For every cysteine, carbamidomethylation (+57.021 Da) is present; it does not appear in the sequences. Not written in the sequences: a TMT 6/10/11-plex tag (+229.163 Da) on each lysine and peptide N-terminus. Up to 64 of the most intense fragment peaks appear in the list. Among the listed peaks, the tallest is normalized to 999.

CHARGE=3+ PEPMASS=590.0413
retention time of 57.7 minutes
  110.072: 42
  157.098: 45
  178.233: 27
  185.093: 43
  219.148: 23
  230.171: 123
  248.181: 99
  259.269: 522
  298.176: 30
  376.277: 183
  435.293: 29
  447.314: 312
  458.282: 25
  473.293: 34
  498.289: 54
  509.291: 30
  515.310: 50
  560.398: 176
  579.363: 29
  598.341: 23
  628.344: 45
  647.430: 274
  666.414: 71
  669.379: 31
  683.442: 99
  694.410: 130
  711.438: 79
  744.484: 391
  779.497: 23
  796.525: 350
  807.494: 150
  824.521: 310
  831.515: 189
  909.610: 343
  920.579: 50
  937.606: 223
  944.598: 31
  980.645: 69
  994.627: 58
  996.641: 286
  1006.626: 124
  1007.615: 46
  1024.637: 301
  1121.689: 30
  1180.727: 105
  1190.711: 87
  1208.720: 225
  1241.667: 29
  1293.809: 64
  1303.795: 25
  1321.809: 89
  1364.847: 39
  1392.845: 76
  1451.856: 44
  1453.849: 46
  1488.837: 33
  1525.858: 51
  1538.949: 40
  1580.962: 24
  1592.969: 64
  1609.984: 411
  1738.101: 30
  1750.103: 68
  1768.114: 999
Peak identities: 376.277 = y1, 447.314 = y2, 560.398 = y3, 647.430 = y4, 744.484 = y5, 831.515 = y6, 944.598 = y7, 515.310 = b2, 711.438 = b4, 824.521 = b5, 937.606 = b6, 1024.637 = b7, 1121.689 = b8, 1208.720 = b9, 1321.809 = b10, 1392.845 = b11, 498.289 = b2-17, 298.176 = b3-17(2+), 694.410 = b4-17, 807.494 = b5-17, 920.579 = b6-17, 1006.626 = b7-18, 1007.615 = b7-17, 1190.711 = b9-18, 1303.795 = b10-18, 683.442 = a4, 796.525 = a5, 909.610 = a6, 996.641 = a7, 1180.727 = a9, 1293.809 = a10, 1364.847 = a11, 1768.114 = p, 157.098 = int. SP-28, 185.093 = int. SP, 230.171 = whole tag
Best match: ERPVLISPSLAK (95%)
Modified residues: only the fixed ones
Calculated mass: 1767.1024 Da
Share of listed intensity explained: 75%
Cleavages seen: 9 of 11
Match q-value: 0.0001
Precursor neutral mass: 1767.102 Da

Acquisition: Sample source (organism): Bacillus subtilis PY79. Sample conditions: strain: PY79; material: mature spores; extract: high pH reversed-phase peptide fraction; fraction: 6. Proteins were cut into peptides with trypsin. The instrument in this experiment was Orbitrap Fusion.